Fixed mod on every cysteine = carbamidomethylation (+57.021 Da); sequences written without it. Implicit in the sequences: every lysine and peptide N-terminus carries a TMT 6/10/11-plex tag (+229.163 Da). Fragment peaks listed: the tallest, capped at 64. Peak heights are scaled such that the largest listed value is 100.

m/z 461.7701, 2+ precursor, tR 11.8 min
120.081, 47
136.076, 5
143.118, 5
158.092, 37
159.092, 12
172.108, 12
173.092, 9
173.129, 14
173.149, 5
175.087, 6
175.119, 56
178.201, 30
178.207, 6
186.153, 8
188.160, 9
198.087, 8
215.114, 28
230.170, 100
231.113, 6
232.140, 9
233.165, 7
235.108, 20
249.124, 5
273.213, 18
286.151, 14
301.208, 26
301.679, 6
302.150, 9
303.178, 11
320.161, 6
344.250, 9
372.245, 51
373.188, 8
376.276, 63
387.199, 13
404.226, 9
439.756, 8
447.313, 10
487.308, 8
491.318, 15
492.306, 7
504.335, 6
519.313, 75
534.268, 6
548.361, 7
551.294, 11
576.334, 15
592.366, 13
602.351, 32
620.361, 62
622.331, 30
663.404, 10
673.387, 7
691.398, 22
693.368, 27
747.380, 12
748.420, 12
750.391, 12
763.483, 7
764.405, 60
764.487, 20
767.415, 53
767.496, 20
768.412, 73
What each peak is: 175.12: y1+, 232.14: y2+, 303.18: y3+, 404.23: y4+, 551.29: y5+, 622.33: y6+, 301.21: b1+, 372.25: b2+, 519.31: b3+, 620.36: b4+, 691.40: b5+, 748.42: b6+, 158.09: y1-NH3+, 215.11: y2-NH3+, 286.15: y3-NH3+, 387.20: y4-NH3+, 534.27: y5-NH3+, 602.35: b4-H2O+, 673.39: b5-H2O+, 273.21: a1+, 344.25: a2+, 491.32: a3+, 592.37: a4+, 663.40: a5+, 173.09: int TA, 231.11: int FT-H2O, 249.12: int FT, 302.15: int AFT-H2O, 320.16: int AFT, 120.08: imm F, 230.17: cleaved tag
Sequence: AAFTAGR
P(correct): 0.99
PTMs: only the fixed ones; Calculated monoisotopic mass: 921.5235 Da; Matched intensity: 57%; Bond coverage: 6 of 6; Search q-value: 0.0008; Source protein: Enolase-phosphatase E1 (Enoph1, Q8BGB7); Taxon: Mus musculus; Measured neutral mass: 921.526 Da; Stretches of unproven order: none

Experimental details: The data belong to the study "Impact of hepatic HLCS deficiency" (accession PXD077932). organism=Mus musculus. Sample conditions: run type: fraction series; material: liver; genotype: Hlcs floxed; time: 24 h fasted; tmt mix: eGFP-injected control and iCre-injected Hlcs liver knockout; fraction: 1. The proteins were cleaved with trypsin. Instrument = Orbitrap Fusion Lumos; fragmentation = HCD.